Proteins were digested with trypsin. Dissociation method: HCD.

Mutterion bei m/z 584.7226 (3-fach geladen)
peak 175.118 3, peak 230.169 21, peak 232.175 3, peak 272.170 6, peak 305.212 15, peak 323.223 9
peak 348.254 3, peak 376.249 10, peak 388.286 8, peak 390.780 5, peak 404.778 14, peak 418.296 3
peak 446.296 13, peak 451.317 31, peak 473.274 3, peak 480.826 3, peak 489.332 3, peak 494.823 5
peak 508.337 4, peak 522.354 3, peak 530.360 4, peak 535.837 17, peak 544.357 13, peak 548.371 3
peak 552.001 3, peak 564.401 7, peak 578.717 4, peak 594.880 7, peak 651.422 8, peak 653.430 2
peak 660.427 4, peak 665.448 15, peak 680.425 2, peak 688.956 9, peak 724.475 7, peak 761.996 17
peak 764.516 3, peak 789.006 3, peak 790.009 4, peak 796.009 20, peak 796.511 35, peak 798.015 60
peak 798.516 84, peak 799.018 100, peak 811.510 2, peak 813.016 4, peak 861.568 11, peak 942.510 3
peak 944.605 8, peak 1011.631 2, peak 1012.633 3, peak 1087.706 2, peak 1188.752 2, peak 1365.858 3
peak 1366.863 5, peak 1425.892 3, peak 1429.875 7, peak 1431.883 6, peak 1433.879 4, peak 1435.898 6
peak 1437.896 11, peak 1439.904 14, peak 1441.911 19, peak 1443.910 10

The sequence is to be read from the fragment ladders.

Precursor (3+) at m/z 584.7226: neutral mass 1751.146 Da.

From the C-terminus, the y series, with water plus one proton (19.018) as its origin:
y1 451.317: +432.299 = K(+304.21)
y2 564.401: +113.084 = L/I
y3 665.448: +101.047 = T
y4 764.516: +99.068 = V
y5 861.568: +97.052 = P
y6 944.605: +83.037 = T(-18.01)
Between the last y ion and the whole peptide (MH+): 807.55 = a mass that would fit A + K(+304.21), after taking off the terminal +304.21

For the b series, read from the N-terminus and start from a proton (1.007):
b1 376.249: +375.242 = A with the terminal +304.21
b? 1087.706: +711.457 = an unassigned stretch
b? 1188.752: +101.046 = T
Final b -> MH+ less water: 545.39 = a mass that would fit K(+304.21) + L/I

From b 376.249, y 944.605 and the neutral mass: 432.31 = K(+304.21)

Matched to [TMTpro]-AK[TMTpro]T[Dehydrated]PVTLK[TMTpro], 1751.149 Da calc. Caveat: nothing in these steps tells L from I.

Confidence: 90%
Annotated peaks: 451.317 (y_1) | 564.401 (y_2) | 665.448 (y_3) | 764.516 (y_4) | 861.568 (y_5) | 944.605 (y_6) | 688.956 (y_7²⁺) | 376.249 (b_1) | 404.778 (b_2²⁺) | 446.296 (b_3²⁺) | 494.823 (b_4²⁺) | 1087.706 (b_5) | 544.357 (b_5²⁺) | 1188.752 (b_6) | 594.880 (b_6²⁺) | 651.422 (b_7²⁺) | 348.254 (a_1) | 578.717 (precursor-H2O³⁺) | 305.212 (cleaved tag)